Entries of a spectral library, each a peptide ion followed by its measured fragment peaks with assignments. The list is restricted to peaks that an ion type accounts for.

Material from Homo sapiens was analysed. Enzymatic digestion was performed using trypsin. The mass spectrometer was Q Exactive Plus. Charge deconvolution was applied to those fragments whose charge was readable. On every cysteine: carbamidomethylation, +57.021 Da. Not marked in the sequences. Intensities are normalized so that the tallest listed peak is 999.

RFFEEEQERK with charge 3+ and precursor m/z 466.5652
101.071 19 Imm-Q
102.055 167 Imm-E
120.081 55 Imm-F
129.102 25 y1-18
147.113 25 y1
152.110 29 y2^2+
280.661 21 y4^2+
303.215 25 y2
304.178 44 b2
409.700 23 y6^2+
432.260 46 y3
451.245 112 b3
539.255 51 y8-17^2+
543.290 45 y4-17
552.291 20 a4
560.318 104 y4
580.288 151 b4
626.299 15 b9^2+
671.344 41 y5-18
672.333 20 y5-17
681.332 13 a5
689.354 40 y5
709.330 142 b5
800.402 85 y6-18
818.408 37 y6
838.372 46 b6
1397.681 999 prec
Confidence: 99%

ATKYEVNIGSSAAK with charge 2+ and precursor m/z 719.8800
129.102 999 y1-18
147.113 53 y1
173.092 50 b2
230.150 52 TK internal
301.186 102 b3
446.236 147 b4-18
464.250 181 b4
520.271 185 y6
593.288 50 b5
633.353 40 y7
684.356 54 y13^2+
747.397 200 y8
846.459 229 y9
975.514 400 y10
976.500 60 b9
1138.569 551 y11
1266.666 755 y12
Confidence: 99%

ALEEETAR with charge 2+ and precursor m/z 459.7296
102.055 35 Imm-E
157.134 714 a2
175.119 69 y1
185.129 309 b2
213.088 20 ET-18 internal
215.139 35 LE-28 internal
231.098 12 ET internal
241.082 54 EE-18 internal
243.134 40 LE internal
246.156 53 y2
259.093 21 EE internal
314.170 37 b3
347.204 120 y3
367.668 11 y6^2+
476.246 157 y4
587.280 28 y5-18
605.289 383 y5
716.318 137 y6-18
734.331 999 y6
829.408 12 y7-18
847.417 60 y7
Confidence: 99%